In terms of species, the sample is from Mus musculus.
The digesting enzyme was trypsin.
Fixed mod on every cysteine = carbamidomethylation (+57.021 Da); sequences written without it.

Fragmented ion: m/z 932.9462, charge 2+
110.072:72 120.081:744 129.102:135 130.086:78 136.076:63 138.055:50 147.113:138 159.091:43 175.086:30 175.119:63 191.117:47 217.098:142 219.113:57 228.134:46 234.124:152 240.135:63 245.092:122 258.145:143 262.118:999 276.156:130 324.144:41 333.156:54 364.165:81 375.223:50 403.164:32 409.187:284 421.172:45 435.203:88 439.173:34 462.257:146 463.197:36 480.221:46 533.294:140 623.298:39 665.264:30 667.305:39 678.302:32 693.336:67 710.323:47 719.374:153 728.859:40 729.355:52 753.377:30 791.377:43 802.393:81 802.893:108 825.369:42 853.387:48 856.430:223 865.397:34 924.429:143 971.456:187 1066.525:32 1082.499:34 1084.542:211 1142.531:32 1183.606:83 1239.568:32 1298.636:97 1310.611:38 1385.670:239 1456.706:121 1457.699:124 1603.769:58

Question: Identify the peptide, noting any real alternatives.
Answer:
1) FNFASDVIDHWASVEK (confidence 99%)

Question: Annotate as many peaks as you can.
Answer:
immonium H	110.072
immonium F	120.081
y(1)-H2O	129.102
y(1)-NH3	130.086
y(1)	147.113
immonium W	159.091
FA-CO internal	191.117
FA internal	219.113
a(2)	234.124
b(2)-NH3	245.092
y(2)-H2O	258.145
b(2)	262.118
y(2)	276.156
HW internal	324.144
NFA internal	333.156
y(3)	375.223
b(3)	409.187
FASD internal	421.172
DHW internal	439.173
y(4)	462.257
b(4)-NH3	463.197
b(4)	480.221
y(5)	533.294
b(6)-NH3	665.264
y(12)^2	693.336
y(6)	719.374
y(13)^2	728.859
y(13)^2 isotope	729.355
y(14)^2	802.393
y(14)^2 isotope	802.893
y(7)	856.430
precursor-NH3^2	924.429
y(8)	971.456
y(9)-H2O	1066.525
y(9)	1084.542
y(10)	1183.606
y(11)	1298.636
y(12)	1385.670
y(13)	1456.706
y(13) isotope	1457.699
y(14)	1603.769

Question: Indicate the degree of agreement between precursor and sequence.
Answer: The calculated m/z comes out at 932.9469, for an error of -0.7 ppm.

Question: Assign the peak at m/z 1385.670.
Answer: mz=1385.670; ion=y(12); description=the last 12 residues (SDVIDHWASVEK), charge 1+